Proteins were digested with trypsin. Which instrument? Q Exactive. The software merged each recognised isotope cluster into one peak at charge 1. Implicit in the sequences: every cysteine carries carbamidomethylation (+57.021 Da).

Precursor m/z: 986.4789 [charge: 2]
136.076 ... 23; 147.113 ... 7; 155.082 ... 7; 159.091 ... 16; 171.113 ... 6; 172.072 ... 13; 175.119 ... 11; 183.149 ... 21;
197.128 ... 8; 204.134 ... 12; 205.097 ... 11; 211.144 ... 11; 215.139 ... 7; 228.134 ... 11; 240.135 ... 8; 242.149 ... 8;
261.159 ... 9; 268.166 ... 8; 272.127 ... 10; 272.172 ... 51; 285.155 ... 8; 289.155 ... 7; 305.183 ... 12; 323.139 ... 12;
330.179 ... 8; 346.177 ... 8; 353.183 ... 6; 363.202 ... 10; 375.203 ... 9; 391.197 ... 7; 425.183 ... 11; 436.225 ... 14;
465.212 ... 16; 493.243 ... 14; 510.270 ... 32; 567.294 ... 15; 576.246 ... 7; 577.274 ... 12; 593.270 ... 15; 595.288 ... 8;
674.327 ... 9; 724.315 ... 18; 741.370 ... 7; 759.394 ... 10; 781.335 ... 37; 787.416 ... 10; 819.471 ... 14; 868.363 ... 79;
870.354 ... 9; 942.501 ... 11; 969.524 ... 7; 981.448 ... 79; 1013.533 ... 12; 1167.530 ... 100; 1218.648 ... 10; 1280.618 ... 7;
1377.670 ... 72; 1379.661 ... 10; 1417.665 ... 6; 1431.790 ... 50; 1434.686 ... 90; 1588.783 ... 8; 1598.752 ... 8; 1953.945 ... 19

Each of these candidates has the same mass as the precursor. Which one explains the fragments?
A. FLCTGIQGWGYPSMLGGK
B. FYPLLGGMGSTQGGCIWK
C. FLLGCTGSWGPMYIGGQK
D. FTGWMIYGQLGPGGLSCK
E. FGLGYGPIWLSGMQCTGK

Candidate E.

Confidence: 99%
Ions assigned:
* 136.076 = Y immonium
* 147.113 = y(1)
* 155.082 = internal GP
* 159.091 = W immonium
* 171.113 = internal GL
* 183.149 = internal PI-CO
* 204.134 = y(2)
* 205.097 = b(2)
* 211.144 = internal PI
* 228.134 = internal GLG
* 268.166 = internal GPI
* 305.183 = y(3)
* 375.203 = b(4)
* 391.197 = internal GLGY
* 465.212 = y(4)
* 567.294 = a(6)
* 576.246 = y(5)-NH3
* 577.274 = b(6)-H2O
* 593.270 = y(5)
* 595.288 = b(6)
* 674.327 = b(7)-H2O
* 724.315 = y(6)
* 781.335 = y(7)
* 787.416 = b(8)-H2O
* 868.363 = y(8)
* 981.448 = y(9)
* 1167.530 = y(10)
* 1280.618 = y(11)
* 1377.670 = y(12)
* 1417.665 = y(13)-NH3
* 1434.686 = y(13)